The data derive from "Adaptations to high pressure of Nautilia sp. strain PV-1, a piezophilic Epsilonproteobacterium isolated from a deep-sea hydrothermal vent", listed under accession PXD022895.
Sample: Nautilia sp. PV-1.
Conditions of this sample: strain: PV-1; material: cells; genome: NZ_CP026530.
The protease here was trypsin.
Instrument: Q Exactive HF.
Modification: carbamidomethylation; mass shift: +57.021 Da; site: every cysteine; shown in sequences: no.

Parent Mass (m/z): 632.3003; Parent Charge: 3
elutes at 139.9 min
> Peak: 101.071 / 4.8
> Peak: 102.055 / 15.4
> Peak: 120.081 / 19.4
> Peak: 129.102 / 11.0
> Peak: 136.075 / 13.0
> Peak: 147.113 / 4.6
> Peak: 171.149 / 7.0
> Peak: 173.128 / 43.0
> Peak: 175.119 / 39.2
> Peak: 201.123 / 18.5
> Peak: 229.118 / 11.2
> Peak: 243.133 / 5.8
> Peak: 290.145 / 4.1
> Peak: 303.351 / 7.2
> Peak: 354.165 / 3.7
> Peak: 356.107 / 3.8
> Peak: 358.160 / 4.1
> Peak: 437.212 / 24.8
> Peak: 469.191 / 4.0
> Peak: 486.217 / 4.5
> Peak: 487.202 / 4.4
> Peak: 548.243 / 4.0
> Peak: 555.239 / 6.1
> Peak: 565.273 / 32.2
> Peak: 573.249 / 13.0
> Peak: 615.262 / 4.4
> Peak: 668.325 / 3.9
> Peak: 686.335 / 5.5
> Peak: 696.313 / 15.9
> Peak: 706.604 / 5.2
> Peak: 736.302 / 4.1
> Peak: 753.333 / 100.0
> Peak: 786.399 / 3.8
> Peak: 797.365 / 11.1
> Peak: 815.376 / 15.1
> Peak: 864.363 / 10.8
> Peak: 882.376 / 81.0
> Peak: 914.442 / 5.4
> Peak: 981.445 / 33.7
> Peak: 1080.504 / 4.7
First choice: SLQDELEVVEGMQFDR (prob. 0.99)
Elemental formula: C80H127N21O30S
Precursor mass error: +0.6 ppm
Explained intensity: 89%
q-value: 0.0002
Protein match: Chaperonin GroEL (groEL, B9L698)
Observed mass: 1893.879 Da
Peak labels: 101.071 [immonium Q]; 102.055 [immonium E]; 120.081 [immonium F]; 173.128 [a2]; 175.119 [y1]; 201.123 [b2]; 229.118 [internal-EV]; 243.133 [internal-EL]; 290.145 [y2]; 358.160 [internal-DEL]; 437.212 [y3]; 486.217 [internal-LQDE]; 487.202 [internal-DELE]; 548.243 [y4-NH3]; 555.239 [b5-H2O]; 565.273 [y4]; 573.249 [b5]; 668.325 [b6-H2O]; 686.335 [b6]; 696.313 [y5]; 736.302 [y6-NH3]; 753.333 [y6]; 797.365 [b7-H2O]; 815.376 [b7]; 864.363 [y7-H2O]; 882.376 [y7]; 914.442 [b8]; 981.445 [y8]; 1080.504 [y9]